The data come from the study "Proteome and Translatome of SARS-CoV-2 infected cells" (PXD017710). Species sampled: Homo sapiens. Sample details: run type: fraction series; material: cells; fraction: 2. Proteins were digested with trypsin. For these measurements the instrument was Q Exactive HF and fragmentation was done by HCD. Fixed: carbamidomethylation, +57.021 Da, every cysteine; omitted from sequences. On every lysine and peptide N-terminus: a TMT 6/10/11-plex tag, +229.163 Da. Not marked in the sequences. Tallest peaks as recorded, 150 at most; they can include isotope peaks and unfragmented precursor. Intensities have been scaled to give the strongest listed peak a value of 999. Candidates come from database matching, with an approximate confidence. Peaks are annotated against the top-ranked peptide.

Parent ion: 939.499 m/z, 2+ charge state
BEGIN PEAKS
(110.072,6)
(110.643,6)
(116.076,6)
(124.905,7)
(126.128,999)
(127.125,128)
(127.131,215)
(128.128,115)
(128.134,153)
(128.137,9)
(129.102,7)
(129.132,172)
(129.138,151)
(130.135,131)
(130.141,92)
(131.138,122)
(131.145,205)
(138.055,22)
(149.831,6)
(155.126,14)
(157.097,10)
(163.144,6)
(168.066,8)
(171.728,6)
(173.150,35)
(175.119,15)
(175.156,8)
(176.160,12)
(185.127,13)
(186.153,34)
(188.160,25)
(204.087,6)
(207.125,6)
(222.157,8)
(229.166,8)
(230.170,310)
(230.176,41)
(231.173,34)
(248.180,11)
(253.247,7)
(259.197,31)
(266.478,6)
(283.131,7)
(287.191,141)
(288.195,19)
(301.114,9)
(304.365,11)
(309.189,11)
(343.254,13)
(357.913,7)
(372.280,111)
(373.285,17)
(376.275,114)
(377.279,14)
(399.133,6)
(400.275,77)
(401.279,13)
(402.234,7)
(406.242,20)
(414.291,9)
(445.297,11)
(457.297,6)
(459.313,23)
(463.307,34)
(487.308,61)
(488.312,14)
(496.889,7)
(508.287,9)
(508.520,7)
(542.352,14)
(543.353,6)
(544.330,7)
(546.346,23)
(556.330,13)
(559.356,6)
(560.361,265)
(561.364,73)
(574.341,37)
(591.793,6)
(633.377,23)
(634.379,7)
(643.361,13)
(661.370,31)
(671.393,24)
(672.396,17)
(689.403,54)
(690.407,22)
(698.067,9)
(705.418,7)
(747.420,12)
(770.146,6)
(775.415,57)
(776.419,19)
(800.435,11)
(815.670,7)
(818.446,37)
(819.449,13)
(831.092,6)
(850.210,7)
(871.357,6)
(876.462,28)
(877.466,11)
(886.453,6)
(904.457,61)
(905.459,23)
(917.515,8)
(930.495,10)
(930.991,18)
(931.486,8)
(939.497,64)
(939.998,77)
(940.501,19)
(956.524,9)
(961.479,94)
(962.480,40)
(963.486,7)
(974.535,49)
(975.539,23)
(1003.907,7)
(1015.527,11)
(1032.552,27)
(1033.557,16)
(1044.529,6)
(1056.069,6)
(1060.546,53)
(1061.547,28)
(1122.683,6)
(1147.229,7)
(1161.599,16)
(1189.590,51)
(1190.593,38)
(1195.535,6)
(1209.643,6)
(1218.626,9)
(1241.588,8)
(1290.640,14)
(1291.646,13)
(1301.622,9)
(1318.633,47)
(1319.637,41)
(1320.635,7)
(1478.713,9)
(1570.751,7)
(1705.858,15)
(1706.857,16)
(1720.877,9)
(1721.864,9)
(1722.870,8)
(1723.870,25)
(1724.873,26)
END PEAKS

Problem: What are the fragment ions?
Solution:
126.128,reporter ion
127.125,reporter ion
127.131,reporter ion
128.128,reporter ion
128.134,reporter ion
128.137,reporter ion
129.102,int(GV-CO)
129.132,reporter ion
129.138,reporter ion
130.135,reporter ion
130.141,reporter ion
131.138,reporter ion
131.145,reporter ion
157.097,int(GV)
230.170,cleaved tag
231.173,cleaved tag isotope
259.197,a1
287.191,b1
288.195,b1 isotope
301.114,int(NEG)
372.280,a2
373.285,a2 isotope
376.275,y1
377.279,y1 isotope
400.275,b2
401.279,b2 isotope
445.297,y2-H2O
459.313,a3
463.307,y2
487.308,b3
488.312,b3 isotope
542.352,y3-H2O
543.353,y3-H2O isotope
546.346,a4
556.330,b4-H2O
560.361,y3
561.364,y3 isotope
574.341,b4
633.377,a5
634.379,a5 isotope
643.361,b5-H2O
661.370,b5
671.393,y4-H2O
672.396,y4-H2O isotope
689.403,y4
690.407,y4 isotope
747.420,a6
775.415,b6
776.419,b6 isotope
800.435,y5-H2O
818.446,y5
819.449,y5 isotope
876.462,a7
877.466,a7 isotope
886.453,b7-H2O
904.457,b7
905.459,b7 isotope
917.515,y6
930.495,precursor-H2O²⁺
930.991,precursor-NH3²⁺
931.486,precursor-NH3²⁺ isotope
939.497,precursor²⁺
939.998,precursor²⁺ isotope
940.501,precursor²⁺ 2nd isotope
956.524,y7-H2O
961.479,b8
962.480,b8 isotope
963.486,b8 2nd isotope
974.535,y7
975.539,y7 isotope
1032.552,a9
1033.557,a9 isotope
1060.546,b9
1061.547,b9 isotope
1161.599,a10
1189.590,b10
1190.593,b10 isotope
1290.640,a11
1291.646,a11 isotope
1318.633,b11
1319.637,b11 isotope
1320.635,b11 2nd isotope
1478.713,y12

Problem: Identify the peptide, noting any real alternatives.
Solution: GISSSNEGVEEPSK
Confidence: 0.99

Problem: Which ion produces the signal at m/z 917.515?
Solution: The peak at m/z 917.515 is y6: the last 6 residues (VEEPSK), charge 1+.

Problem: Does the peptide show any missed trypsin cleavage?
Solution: There are none.

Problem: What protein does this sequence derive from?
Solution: CDKN2A-interacting protein (CDKN2AIP, Q9NXV6), residues 129 to 142.

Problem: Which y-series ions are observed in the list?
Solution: y1, y2, y3, y4, y5, y6, y7 and y12.